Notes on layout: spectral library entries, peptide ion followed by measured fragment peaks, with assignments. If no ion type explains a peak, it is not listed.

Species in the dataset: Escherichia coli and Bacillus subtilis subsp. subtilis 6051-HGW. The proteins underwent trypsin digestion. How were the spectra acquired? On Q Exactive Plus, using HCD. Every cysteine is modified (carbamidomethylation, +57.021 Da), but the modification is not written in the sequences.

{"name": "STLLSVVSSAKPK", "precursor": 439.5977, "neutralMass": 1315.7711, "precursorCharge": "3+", "peakList": [[129.102,857,"y(1)-H2O"],[130.087,89,"y(1)-NH3"],[147.113,138,"y(1)"],[161.092,416,"a(2)"],[171.076,112,"b(2)-H2O"],[189.087,383,"b(2)"],[226.155,99,"y(2)-H2O"],[244.165,271,"y(2)"],[284.160,334,"b(3)-H2O"],[302.171,62,"b(3)"],[309.183,95,"y(6)^2+"],[358.719,57,"y(7)^2+"],[374.203,67,"SSAK internal"],[443.299,72,"y(4)"],[451.768,110,"y(9)^2+"],[508.307,102,"y(10)^2+"],[530.330,87,"y(5)"],[617.360,999,"y(6)"],[716.430,530,"y(7)"],[902.535,401,"y(9)"]]}
Chance of being right: 0.99